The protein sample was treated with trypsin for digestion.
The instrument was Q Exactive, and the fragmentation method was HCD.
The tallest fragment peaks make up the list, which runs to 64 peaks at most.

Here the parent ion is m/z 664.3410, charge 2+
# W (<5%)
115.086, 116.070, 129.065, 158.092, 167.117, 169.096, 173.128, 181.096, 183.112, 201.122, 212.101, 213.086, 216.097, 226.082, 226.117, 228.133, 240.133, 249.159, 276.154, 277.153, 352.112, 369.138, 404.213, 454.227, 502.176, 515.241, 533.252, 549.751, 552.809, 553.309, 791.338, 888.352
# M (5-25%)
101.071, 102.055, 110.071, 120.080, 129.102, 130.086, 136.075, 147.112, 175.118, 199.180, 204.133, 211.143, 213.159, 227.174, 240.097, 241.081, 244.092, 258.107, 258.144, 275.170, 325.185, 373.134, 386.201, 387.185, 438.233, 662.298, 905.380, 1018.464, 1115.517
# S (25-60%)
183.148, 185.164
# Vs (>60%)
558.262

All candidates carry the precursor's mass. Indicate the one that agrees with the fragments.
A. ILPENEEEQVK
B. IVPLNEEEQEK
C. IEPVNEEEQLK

Answer: B, IVPLNEEEQEK. b and y ions matched to peaks: 2 for A, 11 for B and 1 for C.

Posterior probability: 0.99
Fragment assignments: Imm-Q = 101.07, Imm-E = 102.06, y1-H2O = 129.10, y1-NH3 = 130.09, y1 = 147.11, int PL-CO = 183.15, a2 = 185.16, int PL = 211.14, b2 = 213.16, int NE-CO = 216.10, int NE-H2O = 226.08, int LN = 228.13, int EQ-H2O = 240.10, int NE = 244.09, int EQ = 258.11, y2-H2O = 258.14, y2 = 276.15, int PLN = 325.19, int NEE = 373.13, y3-H2O = 386.20, y3-NH3 = 387.19, y3 = 404.21, int PLNE = 454.23, int NEEE = 502.18, y4-H2O = 515.24, y4 = 533.25, y9-NH3 2+ = 549.75, y9 2+ = 558.26, y5 = 662.30, y6 = 791.34, y7-NH3 = 888.35, y7 = 905.38, y8 = 1018.46, y9 = 1115.52